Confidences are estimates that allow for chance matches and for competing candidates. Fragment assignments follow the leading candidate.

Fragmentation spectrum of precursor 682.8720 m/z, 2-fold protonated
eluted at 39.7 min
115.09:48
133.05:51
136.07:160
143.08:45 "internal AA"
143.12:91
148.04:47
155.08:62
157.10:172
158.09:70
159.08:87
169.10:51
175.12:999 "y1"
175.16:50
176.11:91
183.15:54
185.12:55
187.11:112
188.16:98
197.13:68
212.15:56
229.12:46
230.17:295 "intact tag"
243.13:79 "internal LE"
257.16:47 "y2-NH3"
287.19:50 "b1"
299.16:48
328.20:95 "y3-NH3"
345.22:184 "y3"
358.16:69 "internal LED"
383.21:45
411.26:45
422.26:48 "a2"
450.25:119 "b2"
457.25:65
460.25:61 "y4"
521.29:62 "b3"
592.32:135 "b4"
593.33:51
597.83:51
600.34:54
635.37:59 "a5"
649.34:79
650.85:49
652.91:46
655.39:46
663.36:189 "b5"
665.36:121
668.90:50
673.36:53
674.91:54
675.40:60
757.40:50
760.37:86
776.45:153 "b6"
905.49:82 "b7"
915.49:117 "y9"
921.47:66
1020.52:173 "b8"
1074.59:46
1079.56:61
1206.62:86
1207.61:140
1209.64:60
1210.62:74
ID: (tmt)-GYAAALEDAVR (0.99)
Mods: a TMT 6/10/11-plex tag on the N-terminus | Error: -0.3 ppm | Cleavages seen: 9 of 10 | Protein: T-complex protein 1 subunit gamma (HaLaN_26232, A0A6A0A5S1) | Position in protein: 77-87 | Neutral mass: 1363.729 Da | Stretches of unproven order: A9-V10

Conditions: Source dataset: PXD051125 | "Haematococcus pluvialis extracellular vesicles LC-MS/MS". Sample details: organism: Haematococcus pluvialis; material: extracellular vesicles from culture medium; treatment: high light (350 µmol/m2/s) and sodium acetate (45 mM) stress; extract: exosome protein extraction kit, tryptic peptides; method: TMT labelling, HPLC fractionation, LC-MS/MS. The proteins had been digested by trypsin.